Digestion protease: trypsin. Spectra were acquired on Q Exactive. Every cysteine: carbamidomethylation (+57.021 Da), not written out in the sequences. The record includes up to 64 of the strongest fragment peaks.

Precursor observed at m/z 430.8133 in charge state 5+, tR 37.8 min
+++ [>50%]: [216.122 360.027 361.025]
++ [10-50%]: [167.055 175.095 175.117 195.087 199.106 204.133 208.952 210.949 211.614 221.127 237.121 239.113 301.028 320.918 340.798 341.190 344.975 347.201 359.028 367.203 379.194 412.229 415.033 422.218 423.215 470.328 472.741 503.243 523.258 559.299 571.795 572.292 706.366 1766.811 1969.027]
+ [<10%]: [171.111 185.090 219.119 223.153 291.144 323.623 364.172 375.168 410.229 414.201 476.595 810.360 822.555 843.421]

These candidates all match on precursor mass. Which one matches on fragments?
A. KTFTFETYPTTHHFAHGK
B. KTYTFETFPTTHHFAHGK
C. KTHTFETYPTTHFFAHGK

C, which is KTHTFETYPTTHFFAHGK. Matched b and y ions per candidate: 4 for A, 4 for B and 12 for C.

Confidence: 0.99
Explained peaks:
706.37 → y6
204.13 → y2
423.22 → b7^2
422.22 → y7^2
341.19 → y3
523.26 → y9^2
559.30 → y5
472.74 → y8^2
412.23 → y4
572.29 → y10^2 iso1
571.80 → y10^2
367.20 → b3
1766.81 → y15-NH3
414.20 → b7-H2O^2
364.17 → b6-NH3^2
843.42 → y7